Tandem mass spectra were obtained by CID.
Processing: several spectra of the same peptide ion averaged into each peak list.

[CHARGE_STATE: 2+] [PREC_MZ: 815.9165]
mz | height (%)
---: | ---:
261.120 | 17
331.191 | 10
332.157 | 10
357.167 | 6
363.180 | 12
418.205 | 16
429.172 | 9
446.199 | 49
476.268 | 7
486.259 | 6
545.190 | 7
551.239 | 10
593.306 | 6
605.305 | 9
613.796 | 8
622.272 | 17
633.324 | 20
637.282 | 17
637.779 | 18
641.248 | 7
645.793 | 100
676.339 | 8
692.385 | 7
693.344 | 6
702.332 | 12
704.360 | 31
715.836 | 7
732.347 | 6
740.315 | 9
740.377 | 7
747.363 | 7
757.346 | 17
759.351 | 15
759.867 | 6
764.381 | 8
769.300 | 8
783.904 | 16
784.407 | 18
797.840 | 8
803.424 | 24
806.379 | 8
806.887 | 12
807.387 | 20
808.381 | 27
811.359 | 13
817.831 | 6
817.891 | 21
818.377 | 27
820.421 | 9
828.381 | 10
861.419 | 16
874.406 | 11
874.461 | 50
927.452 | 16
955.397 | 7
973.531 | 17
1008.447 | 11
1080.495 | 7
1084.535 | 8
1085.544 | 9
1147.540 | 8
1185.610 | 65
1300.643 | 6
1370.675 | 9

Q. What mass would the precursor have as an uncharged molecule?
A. Mass (neutral) 1629.818 Da, computed as (m/z − 1.00728) × 2.

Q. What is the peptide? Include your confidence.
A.
1) IM(ox)ANPDVAVAFQNPK (0.99)

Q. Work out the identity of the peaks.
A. 486.259 [y4]; 633.324 [y5]; 704.360 [y6]; 803.424 [y7]; 874.461 [y8]; 973.531 [y9]; 1185.610 [y11]; 593.306 [y11^2+]; 1370.675 [y13]; 759.351 [y14^2+]; 261.120 [b2]; 332.157 [b3]; 446.199 [b4]; 757.346 [b7]; 828.381 [b8]; 927.452 [b9]; 429.172 [b4-NH3]; 641.248 [b6-NH3]; 693.344 [b7-CH4SO]; 740.315 [b7-NH3]; 764.381 [b8-CH4SO]; 811.359 [b8-NH3]; 418.205 [a4]; 783.904 [precursor-CH4SO^2+]; 806.887 [precursor-H2O^2+]; 807.387 [precursor-NH3^2+]; 784.407 [precursor-CH4SO^2+ 13C]

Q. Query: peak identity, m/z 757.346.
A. It is b7 at m/z 757.346: the first 7 residues (IMANPDV), charge 1+.

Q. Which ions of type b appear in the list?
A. b2, b3, b4, b7, b8 and b9.

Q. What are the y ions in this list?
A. y4, y5, y6, y7, y8, y9, y11, y13 and y14.